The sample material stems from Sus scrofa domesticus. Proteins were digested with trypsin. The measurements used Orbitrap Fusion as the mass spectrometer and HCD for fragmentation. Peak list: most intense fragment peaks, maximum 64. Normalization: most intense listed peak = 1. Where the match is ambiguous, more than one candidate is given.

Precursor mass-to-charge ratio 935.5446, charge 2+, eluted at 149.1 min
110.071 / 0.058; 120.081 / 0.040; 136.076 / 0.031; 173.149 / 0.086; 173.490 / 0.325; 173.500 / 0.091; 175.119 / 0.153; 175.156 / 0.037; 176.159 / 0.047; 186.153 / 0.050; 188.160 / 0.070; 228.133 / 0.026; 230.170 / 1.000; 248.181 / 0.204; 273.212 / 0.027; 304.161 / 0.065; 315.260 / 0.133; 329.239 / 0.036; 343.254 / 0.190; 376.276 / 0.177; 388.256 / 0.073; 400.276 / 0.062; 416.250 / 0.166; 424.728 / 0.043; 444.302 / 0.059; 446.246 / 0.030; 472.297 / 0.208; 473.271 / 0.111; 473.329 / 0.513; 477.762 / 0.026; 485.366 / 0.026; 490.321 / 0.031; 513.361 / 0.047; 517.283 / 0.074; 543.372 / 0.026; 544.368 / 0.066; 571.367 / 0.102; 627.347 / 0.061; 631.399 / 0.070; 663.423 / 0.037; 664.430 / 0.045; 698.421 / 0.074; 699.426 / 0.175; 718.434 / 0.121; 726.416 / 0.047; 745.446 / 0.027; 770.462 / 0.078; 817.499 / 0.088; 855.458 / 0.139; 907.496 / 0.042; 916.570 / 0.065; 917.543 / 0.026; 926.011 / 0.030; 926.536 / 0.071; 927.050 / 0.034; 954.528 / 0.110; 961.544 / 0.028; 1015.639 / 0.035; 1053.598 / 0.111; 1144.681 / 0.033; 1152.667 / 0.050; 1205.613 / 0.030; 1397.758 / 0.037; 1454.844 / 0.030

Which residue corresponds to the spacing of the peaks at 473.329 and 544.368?
Difference 71.039, in line with alanine (A) (residue mass 71.037).

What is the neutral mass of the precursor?
1869.075 Da = 2 × (m/z − 1.00728).

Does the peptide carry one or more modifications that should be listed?
Modified: yes (a TMT 6/10/11-plex tag on the N-terminus and a TMT 6/10/11-plex tag on K14).

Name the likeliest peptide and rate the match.
* (tmt)-WGPGVEVVVSSAPK(tmt) (99%)

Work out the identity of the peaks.
| m/z | ion |
|---|---|
| 230.17 | intact tag |
| 376.28 | y1 |
| 388.26 | a1 |
| 416.25 | b1 |
| 473.27 | b2 |
| 473.33 | y2 |
| 544.37 | y3 |
| 627.35 | b4 |
| 631.40 | y4 |
| 698.42 | a5 |
| 718.43 | y5 |
| 726.42 | b5 |
| 817.50 | y6 |
| 855.46 | b6 |
| 916.57 | y7 |
| 926.54 | p-H2O 2+ |
| 954.53 | b7 |
| 1015.64 | y8 |
| 1053.60 | b8 |
| 1144.68 | y9 |
| 1152.67 | b9 |
| 1397.76 | b12 |
| 1454.84 | y13 |

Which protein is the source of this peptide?
Ig-like domain-containing protein (A0A4X1U028), residues 60 to 73; number of other genes with the same peptide: 3.